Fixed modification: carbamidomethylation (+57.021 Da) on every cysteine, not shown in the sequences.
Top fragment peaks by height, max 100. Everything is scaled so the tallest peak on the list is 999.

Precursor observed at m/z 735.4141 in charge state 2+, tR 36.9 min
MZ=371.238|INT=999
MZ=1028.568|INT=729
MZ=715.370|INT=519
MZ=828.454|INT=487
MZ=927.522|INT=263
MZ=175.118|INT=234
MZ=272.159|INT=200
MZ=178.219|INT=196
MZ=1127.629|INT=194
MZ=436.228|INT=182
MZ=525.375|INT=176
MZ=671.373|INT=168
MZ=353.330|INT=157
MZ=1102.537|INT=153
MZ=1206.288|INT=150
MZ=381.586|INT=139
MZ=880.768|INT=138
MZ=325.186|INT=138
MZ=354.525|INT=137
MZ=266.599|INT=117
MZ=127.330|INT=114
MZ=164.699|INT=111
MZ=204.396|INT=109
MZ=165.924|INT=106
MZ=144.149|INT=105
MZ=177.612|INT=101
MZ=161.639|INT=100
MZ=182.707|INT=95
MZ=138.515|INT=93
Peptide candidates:
#1 LASAVTVLSAADPVR	secure, 99%
PTMs: none | Calculated mass: 1468.8249 Da | Intensity explained: 59% | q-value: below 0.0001 | Source protein: Luciferase family protein (Fjoh_3319, A5FEN1) | Precursor neutral mass: 1468.814 Da | Residues the ladder does not order: L1-S3, S9-D12, P13-V14
What each peak is: 175.118 [y1+], 272.159 [b3+], 325.186 [b4-H2O+], 371.238 [y3+], 715.370 [y7+], 828.454 [y8+], 927.522 [y9+], 1028.568 [y10+], 1127.629 [y11+]

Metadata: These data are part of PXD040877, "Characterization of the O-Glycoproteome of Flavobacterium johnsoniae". The sample under study is from Flavobacterium johnsoniae UW101. Recorded for this sample: strain: UW101; material: soluble fraction; extract: SDS-PAGE gel bands, trypsin digest. Peptides were produced with trypsin as the protease. Spectra from Orbitrap Fusion Lumos.